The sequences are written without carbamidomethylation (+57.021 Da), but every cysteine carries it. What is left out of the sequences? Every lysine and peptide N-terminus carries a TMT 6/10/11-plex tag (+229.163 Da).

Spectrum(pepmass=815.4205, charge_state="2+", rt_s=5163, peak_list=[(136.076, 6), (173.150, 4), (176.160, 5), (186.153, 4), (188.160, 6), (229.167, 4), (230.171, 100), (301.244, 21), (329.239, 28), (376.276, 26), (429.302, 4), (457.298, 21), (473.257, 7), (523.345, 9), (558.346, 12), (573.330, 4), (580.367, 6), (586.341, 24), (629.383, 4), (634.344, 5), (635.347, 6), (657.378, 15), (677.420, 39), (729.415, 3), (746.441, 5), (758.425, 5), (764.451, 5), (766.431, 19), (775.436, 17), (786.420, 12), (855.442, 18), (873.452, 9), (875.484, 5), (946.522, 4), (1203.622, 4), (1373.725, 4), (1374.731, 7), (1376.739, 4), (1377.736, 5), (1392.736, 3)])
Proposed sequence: VQEAES[Phospho]PGFK [firm]
Modified residues: phosphorylation on S6
Chemical formula: C64[13C]8H115N14[15N]2O24P
Bond coverage: 9 of 9
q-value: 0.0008
Protein match: Sodium-dependent phosphate transporter 2 (Slc20a2, Q80UP8)
Protein positions: 263-272
Neutral mass: 1628.826 Da
Identified fragments: 376.276 y1; 523.345 y2; 580.367 y3; 677.420 y4; 329.239 b1; 457.298 b2; 586.341 b3; 657.378 b4; 786.420 b5; 746.441 y5-H3PO4; 875.484 y6-H3PO4; 946.522 y7-H3PO4; 1203.622 y9-H3PO4; 855.442 b6-H3PO4; 301.244 a1; 429.302 a2; 558.346 a3; 629.383 a4; 758.425 a5; 766.431 p-H3PO4^2+; 230.171 intact tag

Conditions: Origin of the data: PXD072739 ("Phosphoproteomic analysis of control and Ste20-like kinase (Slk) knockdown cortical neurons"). Material from Mus musculus was analysed. Sample conditions: material: cultured cortical neurons; time: 14-15 days in vitro; medium: Basal Medium Eagle with B-27, FBS, glucose, L-glutamine; extract: phosphopeptide enrichment; mixed conditions: control vector (channels 126-128C) and Slk knockdown shRNA (channels 129N-131). Digestion of the proteins employed trypsin. Acquisition: HCD on Q Exactive.